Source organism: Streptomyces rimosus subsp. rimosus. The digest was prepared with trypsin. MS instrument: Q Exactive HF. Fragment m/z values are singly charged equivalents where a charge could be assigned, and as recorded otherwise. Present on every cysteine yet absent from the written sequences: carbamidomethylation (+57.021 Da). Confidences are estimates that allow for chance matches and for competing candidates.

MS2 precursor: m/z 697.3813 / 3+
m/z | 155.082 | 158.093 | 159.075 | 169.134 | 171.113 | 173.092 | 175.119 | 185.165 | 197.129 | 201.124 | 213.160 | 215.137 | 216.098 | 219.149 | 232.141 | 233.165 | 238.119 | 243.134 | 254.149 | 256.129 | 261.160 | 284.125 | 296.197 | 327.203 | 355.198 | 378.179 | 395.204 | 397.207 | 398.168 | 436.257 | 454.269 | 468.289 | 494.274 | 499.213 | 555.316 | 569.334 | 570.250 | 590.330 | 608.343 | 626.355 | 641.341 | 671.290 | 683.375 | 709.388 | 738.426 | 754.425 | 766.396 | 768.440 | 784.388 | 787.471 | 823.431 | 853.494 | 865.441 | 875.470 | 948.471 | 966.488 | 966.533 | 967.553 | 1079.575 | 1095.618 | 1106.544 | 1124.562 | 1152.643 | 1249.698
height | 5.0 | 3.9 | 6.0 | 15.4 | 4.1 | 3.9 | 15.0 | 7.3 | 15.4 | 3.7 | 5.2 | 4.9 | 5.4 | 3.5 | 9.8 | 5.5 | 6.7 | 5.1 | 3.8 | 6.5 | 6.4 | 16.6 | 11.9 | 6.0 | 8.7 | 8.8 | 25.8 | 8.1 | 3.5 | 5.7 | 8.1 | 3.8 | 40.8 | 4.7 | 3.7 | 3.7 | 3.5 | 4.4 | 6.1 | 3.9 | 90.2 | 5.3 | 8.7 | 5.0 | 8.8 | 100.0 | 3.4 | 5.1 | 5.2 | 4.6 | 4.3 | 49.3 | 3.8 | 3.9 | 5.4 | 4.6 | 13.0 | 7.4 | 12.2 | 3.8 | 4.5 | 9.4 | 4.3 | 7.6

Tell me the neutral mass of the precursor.
In daltons, 2089.122, from (m/z − 1.00728) × 3.

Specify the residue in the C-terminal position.
R, arginine.

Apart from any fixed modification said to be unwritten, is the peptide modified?
The answer is no.

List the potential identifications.
GTPVVTATGGPGELVLFVYGR, 99%

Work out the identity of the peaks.
int. GP 155.082
y1-NH3 158.093
b2 159.075
int. PV-CO 169.134
int. TA 173.092
y1 175.119
int. LV-CO 185.165
int. PV 197.129
int. VT 201.124
int. LV 213.160
int. TGG 216.098
y2 232.141
int. LF-CO 233.165
b3-H2O 238.119
int. EL 243.134
b3 256.129
int. LF 261.160
int. PGE 284.125
int. PVV 296.197
a4 327.203
b4 355.198
y3-NH3 378.179
y3 395.204
int. PGEL 397.207
b5-H2O 436.257
b5 454.269
y4 494.274
b6 555.316
int. PVVTAT 569.334
b7-H2O 608.343
b7 626.355
y5 641.341
b8-H2O 709.388
y6 754.425
b10-H2O 823.431
y7 853.494
y19^2+ 966.533
y9 1095.618
b13-H2O 1106.544
b13 1124.562
y10 1152.643
y11 1249.698

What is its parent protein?
Mycothiol-dependent maleylpyruvate isomerase metal-binding domain-containing protein (SRIMR7_30865, A0ABY3Z9X1), residues 165 to 185.

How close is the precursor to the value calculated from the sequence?
By calculation the m/z is 697.3809, which means an error of +0.6 ppm.

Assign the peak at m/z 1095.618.
m/z 1095.618 = y9; the last 9 residues (ELVLFVYGR), charge 1+.